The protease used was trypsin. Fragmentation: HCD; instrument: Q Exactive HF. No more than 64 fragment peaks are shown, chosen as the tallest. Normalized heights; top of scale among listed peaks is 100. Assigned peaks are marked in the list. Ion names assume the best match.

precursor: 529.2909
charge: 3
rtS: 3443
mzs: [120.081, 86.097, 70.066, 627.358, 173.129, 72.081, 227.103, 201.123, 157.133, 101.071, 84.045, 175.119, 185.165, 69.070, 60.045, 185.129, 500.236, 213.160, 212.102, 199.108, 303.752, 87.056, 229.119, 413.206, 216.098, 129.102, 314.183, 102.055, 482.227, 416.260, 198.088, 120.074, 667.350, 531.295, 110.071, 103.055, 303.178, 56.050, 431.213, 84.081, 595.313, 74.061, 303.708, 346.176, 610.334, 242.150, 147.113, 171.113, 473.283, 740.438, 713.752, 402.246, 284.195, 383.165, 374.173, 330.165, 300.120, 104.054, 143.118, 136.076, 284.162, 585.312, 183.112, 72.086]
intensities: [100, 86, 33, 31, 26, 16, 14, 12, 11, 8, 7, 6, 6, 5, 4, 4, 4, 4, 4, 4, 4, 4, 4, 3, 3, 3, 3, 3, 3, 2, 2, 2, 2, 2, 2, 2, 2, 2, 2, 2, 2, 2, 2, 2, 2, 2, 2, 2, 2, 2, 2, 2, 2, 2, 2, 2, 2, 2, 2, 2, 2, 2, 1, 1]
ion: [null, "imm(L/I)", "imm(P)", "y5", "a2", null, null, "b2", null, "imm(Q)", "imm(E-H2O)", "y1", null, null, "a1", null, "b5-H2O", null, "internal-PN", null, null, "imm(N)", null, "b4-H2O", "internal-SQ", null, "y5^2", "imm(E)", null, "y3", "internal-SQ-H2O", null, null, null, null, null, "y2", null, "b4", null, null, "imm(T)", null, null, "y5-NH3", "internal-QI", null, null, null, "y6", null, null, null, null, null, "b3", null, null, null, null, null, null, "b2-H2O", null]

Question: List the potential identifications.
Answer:
* SIETSLSQIPNLQR (confident)

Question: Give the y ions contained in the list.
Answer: y1, y2, y3, y5 and y6.